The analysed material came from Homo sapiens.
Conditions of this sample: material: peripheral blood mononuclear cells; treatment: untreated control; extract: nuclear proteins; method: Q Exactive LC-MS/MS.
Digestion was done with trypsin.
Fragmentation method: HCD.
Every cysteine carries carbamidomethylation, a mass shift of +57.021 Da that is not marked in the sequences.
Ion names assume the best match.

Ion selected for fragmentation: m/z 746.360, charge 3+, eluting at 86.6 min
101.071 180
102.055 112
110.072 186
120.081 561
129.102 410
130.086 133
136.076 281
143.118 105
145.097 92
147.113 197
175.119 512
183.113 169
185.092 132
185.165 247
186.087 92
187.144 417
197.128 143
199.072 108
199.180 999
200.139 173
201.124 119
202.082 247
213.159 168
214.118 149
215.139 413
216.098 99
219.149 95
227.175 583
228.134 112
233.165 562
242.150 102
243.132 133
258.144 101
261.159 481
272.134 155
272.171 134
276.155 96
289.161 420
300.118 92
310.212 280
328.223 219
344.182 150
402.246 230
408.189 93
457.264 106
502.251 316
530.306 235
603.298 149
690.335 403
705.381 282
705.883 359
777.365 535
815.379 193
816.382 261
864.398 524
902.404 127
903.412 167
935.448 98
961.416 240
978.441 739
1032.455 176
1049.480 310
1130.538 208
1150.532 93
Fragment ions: 101.071 = Imm-Q, 102.055 = Imm-E, 175.119 = y1+, 186.087 = int AN, 187.144 = int LT-CO, 197.128 = int LT-H2O, 199.180 = a2+, 200.139 = int IN-CO, 202.082 = int NS, 215.139 = int LT, 227.175 = b2+, 228.134 = int IN, 242.150 = int QI, 243.132 = int LE, 272.134 = y2-NH3+, 289.161 = y2+, 310.212 = b3-H2O+, 328.223 = b3+, 344.182 = int TLE, 402.246 = y3+, 457.264 = int LTLE, 530.306 = y4+, 690.335 = y5+, 777.365 = y6+, 864.398 = y7+, 961.416 = y8-NH3+, 978.441 = y8+, 1032.455 = y9-NH3+, 1049.480 = y9+, 1150.532 = y10+
Top candidate: ILTLESN[+0.9840]VDTTANSSCQINR - strong
Molecular formula: C90H153N27O37S; Bond coverage: 12 of 19; Source protein: Striatin (STRN, O43815); Protein positions: 650-669; Stretches of unproven order: L4-T10